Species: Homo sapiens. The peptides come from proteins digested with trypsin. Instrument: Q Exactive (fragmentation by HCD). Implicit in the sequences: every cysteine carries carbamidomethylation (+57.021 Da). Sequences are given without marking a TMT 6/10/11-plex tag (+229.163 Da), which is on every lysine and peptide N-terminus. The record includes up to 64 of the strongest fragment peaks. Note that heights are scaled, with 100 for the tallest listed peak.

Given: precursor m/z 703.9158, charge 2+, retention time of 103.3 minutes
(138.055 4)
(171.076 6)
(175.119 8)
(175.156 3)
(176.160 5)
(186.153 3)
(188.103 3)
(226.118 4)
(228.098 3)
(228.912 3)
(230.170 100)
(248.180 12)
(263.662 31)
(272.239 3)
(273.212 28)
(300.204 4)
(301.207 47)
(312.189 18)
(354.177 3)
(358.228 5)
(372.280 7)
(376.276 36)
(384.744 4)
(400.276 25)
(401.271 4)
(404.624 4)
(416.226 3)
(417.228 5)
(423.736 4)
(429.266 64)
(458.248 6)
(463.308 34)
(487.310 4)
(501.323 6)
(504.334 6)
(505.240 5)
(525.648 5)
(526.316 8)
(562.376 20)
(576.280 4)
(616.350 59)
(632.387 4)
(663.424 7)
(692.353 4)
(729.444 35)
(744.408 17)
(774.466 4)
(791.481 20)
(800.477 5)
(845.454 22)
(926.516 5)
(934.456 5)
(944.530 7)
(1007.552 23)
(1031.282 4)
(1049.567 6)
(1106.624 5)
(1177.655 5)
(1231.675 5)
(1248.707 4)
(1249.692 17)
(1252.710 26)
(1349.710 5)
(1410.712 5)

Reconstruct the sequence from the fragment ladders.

The precursor at m/z 703.9158, charge 2+, has a neutral mass of 1405.817 Da.

The y-ion series, read from the C-terminus, with a start of 19.018 (water plus a proton):
y1 376.276: +357.258 = K(+229.16)
y2 463.308: +87.032 = S
y3 562.376: +99.068 = V
y4 663.424: +101.048 = T
y5 791.481: +128.057 = Q
y7 1007.552: +216.071 = a gap (could be D + T, or E + S, in either order)
y8 1106.624: +99.072 = V
Subtracting the last y ion from MH+: 300.20 = A with the terminal +229.16

b ions in order from the N-terminus, measured from a proton (1.007):
b1 301.207: +300.200 = A with the terminal +229.16
b2 400.276: +99.069 = V
b3 501.323: +101.047 = T
b4 616.350: +115.027 = D
b5 744.408: +128.058 = Q
b6 845.454: +101.046 = T
b7 944.530: +99.076 = V
Gap between the last b ion and the whole peptide (MH+, less water): 444.28 = a gap (could be K(+229.16) + S, in either order)

We match the spectrum to AVTDQTVSK, calculated mass 1405.818 Da.

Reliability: 0.99
Annotated peaks: 230.170: intact tag | 273.212: a1 | 301.207: b1 | 372.280: a2 | 376.276: y1 | 400.276: b2 | 463.308: y2 | 501.323: b3 | 562.376: y3 | 616.350: b4 | 663.424: y4 | 744.408: b5 | 791.481: y5 | 845.454: b6 | 926.516: b7-H2O | 944.530: b7 | 1007.552: y7 | 1106.624: y8